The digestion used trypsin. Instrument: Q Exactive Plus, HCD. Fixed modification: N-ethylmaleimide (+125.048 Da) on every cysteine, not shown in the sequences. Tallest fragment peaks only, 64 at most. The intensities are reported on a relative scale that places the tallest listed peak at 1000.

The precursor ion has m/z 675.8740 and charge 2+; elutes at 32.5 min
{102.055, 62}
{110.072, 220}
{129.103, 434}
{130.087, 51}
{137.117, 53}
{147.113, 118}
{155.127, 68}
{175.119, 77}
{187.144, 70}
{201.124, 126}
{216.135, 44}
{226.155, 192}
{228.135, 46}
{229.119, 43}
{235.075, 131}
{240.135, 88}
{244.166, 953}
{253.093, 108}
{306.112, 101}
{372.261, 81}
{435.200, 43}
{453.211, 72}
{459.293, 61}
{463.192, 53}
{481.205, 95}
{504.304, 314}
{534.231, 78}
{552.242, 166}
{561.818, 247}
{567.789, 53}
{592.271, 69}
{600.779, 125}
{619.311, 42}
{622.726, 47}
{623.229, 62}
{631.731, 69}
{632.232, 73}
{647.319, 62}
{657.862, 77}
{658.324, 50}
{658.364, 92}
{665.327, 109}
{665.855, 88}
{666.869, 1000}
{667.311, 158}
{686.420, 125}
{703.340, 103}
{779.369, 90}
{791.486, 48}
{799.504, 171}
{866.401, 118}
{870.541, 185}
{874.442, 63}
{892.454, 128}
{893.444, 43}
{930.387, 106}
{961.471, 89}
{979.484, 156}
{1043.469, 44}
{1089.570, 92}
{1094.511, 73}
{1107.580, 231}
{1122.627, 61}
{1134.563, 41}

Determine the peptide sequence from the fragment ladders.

The precursor, m/z 675.8740 with charge state 2+, has neutral mass 1349.733 Da.

The y ladder begins at 19.018 (water plus a proton) and is read from the C-terminus:
y1 147.113: +128.095 = K
y2 244.166: +97.053 = P
y3 372.261: +128.095 = K
y4 459.293: +87.032 = S
y6 686.420: +227.127 = tentatively A + R, or L/I + N, or Q + V, order unknown
y7 799.504: +113.084 = L/I
y8 870.541: +71.037 = A
y10 1122.627: +252.086 = tentatively D + H, order unknown
Intact peptide (MH+) less the final y ion: 228.11 = tentatively D + L/I, or E + V, order unknown

b series, read from the N-terminus, starting from a proton (1.007):
b2 229.119: +228.112 = tentatively D + L/I, or E + V, or M + P, order unknown
b4 481.205: +252.086 = tentatively D + H, order unknown
b5 552.242: +71.037 = A
b6 665.327: +113.085 = L/I
b7 779.369: +114.042 = N
b8 892.454: +113.085 = L/I
b9 979.484: +87.030 = S
b10 1107.580: +128.096 = K
Delta (MH+ - H2O - last b): 225.15 = tentatively K + P, order unknown

These singly charged ions give only part of the sequence: [228.112 Da][252.086 Da]ALNLSKPK. Each L may be isoleucine.

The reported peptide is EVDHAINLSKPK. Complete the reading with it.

EV weighs 228.111, for the gap of 228.112.
DH weighs 252.086, for the gap of 252.086.
The whole peptide comes to 1349.730 Da, against 1349.733 measured.

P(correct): 99%
Annotation:
a1 102.055
imm H 110.072
y1-H2O 129.103
y1-NH3 130.087
y1 147.113
a2 201.124
internal-SK 216.135
y2-H2O 226.155
internal-IN 228.135
b2 229.119
y2 244.166
internal-DH 253.093
y3 372.261
a4 453.211
y4 459.293
b4-H2O 463.192
b4 481.205
y9²⁺ 504.304
b5-H2O 534.231
b5 552.242
y10²⁺ 561.818
b6-H2O 647.319
b6 665.327
precursor-H2O²⁺ 666.869
y6 686.420
b7 779.369
y7 799.504
y8 870.541
b8-H2O 874.442
b8 892.454
b9-H2O 961.471
b9 979.484
b10-H2O 1089.570
b10 1107.580
y10 1122.627